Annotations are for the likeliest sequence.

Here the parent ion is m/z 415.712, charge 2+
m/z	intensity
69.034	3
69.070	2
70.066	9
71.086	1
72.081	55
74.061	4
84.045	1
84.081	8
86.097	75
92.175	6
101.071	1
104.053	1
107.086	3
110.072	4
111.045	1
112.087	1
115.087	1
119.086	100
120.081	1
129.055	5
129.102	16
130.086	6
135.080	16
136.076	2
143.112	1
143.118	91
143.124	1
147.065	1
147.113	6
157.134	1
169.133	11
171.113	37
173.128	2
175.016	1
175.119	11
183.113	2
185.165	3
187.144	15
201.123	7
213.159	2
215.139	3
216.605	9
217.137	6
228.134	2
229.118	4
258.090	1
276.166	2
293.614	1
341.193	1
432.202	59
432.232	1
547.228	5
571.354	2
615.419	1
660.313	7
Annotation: 143.118 a2 | 86.097 L/I immonium | 432.202 y3 | 72.081 V immonium | 171.113 b2 | 175.119 y1 | 70.066 P immonium | 660.313 y5 | 201.123 int LD-CO | 547.228 y4 | 229.118 int LD | 185.165 int VL-CO | 213.159 int VL | 258.090 int PC(cam) | 112.087 R-NH3 immonium
Peptide: AVLDPC(cam)R
Match probability: 0.95
Protein match: Cysteine desulfurase IscS (iscS, B6EGX5); Protein's organism: Aliivibrio salmonicida

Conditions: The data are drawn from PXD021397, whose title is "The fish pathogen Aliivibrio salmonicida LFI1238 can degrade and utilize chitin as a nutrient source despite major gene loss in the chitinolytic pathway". Sample: Aliivibrio salmonicida LFI1238. Proteins were digested with trypsin. Fragment spectra were generated by HCD and measured on Q Exactive.